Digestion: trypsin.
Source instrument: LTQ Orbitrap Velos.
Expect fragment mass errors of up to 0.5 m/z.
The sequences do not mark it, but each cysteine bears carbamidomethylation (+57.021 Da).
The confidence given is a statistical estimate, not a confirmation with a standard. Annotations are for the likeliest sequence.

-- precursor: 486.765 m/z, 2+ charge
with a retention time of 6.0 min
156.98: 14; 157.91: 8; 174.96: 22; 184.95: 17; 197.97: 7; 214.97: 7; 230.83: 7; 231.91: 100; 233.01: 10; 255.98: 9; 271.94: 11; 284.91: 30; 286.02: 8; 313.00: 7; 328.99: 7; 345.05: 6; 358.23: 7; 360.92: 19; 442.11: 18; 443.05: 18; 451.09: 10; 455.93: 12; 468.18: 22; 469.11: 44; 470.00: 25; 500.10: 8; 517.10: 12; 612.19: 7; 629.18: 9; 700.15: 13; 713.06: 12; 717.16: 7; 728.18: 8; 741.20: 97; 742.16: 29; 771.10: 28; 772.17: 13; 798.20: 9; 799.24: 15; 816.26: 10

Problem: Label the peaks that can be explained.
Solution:
- y1, 174.96
- y2, 231.91
- y3, 360.92
- y4, 517.10
- y6, 717.16
- b2, 184.95
- b3, 255.98
- b5, 455.93
- b6, 612.19
- b7, 741.20
- b8, 798.20
- y2-NH3, 214.97
- y4-NH3, 500.10
- y6-NH3, 700.15
- a2, 156.98
- b7 13C, 742.16

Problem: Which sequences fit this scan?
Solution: LAAAEREGR
How sure: 99%

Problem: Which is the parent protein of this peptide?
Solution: Rootletin (Crocc, Q8CJ40), residues 886 to 894.

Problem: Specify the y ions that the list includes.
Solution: y1, y2, y3, y4 and y6.

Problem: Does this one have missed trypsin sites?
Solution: After R6; 1 in total.

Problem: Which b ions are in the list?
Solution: b2, b3, b5, b6, b7 and b8.